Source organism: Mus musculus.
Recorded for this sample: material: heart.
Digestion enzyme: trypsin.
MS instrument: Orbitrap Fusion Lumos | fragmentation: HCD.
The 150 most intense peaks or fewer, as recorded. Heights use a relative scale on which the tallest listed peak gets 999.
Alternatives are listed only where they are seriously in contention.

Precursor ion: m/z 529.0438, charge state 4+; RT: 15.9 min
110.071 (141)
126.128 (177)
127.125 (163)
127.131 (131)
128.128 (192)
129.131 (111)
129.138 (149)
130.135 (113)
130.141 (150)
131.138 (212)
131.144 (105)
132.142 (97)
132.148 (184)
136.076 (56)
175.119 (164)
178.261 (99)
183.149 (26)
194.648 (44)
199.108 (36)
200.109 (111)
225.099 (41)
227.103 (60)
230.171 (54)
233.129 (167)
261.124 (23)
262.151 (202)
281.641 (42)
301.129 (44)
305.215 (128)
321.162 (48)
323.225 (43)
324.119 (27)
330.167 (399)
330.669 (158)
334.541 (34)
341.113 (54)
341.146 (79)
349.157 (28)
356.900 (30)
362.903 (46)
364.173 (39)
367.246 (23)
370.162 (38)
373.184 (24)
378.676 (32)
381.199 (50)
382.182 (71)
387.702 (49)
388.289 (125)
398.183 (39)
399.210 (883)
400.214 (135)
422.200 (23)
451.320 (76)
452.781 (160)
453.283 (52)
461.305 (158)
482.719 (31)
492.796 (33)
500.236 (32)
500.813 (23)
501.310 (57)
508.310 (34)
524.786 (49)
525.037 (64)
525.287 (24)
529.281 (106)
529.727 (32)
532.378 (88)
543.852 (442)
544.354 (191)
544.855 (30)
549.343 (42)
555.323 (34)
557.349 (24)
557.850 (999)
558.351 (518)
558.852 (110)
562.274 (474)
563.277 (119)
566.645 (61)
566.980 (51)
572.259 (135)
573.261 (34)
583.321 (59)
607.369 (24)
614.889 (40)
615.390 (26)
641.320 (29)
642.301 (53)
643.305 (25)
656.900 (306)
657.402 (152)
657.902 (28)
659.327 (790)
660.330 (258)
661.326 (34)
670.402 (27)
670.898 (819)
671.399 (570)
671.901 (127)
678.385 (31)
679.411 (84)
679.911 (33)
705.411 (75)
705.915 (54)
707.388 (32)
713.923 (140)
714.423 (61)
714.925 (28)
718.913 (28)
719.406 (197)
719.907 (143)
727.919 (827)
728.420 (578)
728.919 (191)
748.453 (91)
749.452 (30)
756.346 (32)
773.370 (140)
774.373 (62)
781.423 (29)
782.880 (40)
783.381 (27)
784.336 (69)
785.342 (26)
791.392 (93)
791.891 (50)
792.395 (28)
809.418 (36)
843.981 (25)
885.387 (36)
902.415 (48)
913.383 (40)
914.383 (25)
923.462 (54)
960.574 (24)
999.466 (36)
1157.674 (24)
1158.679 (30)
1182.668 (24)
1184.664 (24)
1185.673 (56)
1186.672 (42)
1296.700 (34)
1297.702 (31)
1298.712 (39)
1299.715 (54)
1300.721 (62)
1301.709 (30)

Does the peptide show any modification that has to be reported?
Yes, the following: a TMTpro tag on K2.

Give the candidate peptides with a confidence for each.
VK[+304.2071]TDRPLPENPYHSR
Confidence: firm, 99%

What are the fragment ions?
110.07: Imm-H, 126.13: reporter, 127.13: reporter, 127.13: reporter, 128.13: reporter, 129.13: reporter, 129.14: reporter, 130.14: reporter, 130.14: reporter, 131.14: reporter, 131.14: reporter, 132.14: reporter, 132.15: reporter, 136.08: Imm-Y, 175.12: y1, 199.11: int PE-CO, 200.11: y3++, 225.10: int HS, 227.10: int PE, 233.13: int PY-CO, 261.12: int PY, 262.15: y2, 281.64: y4++, 301.13: int YH, 305.22: cleaved tag, 321.16: y5-H2O++, 330.17: y5++, 330.67: y5++ M+1, 334.54: b6+++, 341.15: int PEN, 367.25: int RPL, 373.18: int TDR, 378.68: y6-NH3++, 381.20: y3-H2O, 382.18: y3-NH3, 398.18: int PYH, 399.21: y3, 400.21: y3 M+1, 452.78: b5++, 453.28: b5++ M+1, 492.80: b6-NH3++, 500.24: y8++, 501.31: b6++, 524.79: p-NH3++++, 525.04: p-NH3++++ M+1, 525.29: p-NH3++++ M+2, 532.38: b2, 557.85: b7++, 558.35: b7++ M+1, 558.85: b7++ M+2, 562.27: y4, 563.28: y4 M+1, 641.32: y5-H2O, 642.30: y5-NH3, 643.31: y5-NH3 M+1, 659.33: y5, 660.33: y5 M+1, 670.90: b9++, 671.40: b9++ M+1, 671.90: b9++ M+2, 718.91: b10-H2O++, 719.41: b10-NH3++, 719.91: b10-NH3++ M+1, 727.92: b10++, 728.42: b10++ M+1, 728.92: b10++ M+2, 748.45: b4, 749.45: b4 M+1, 756.35: y6-NH3, 773.37: y6, 774.37: y6 M+1, 782.88: y13-NH3++, 783.38: y13-NH3++ M+1, 791.39: y13++, 791.89: y13++ M+1, 792.40: y13++ M+2, 885.39: y7-NH3, 902.42: y7, 999.47: y8

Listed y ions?
y1, y2, y3, y4, y5, y6, y7, y8 and y13.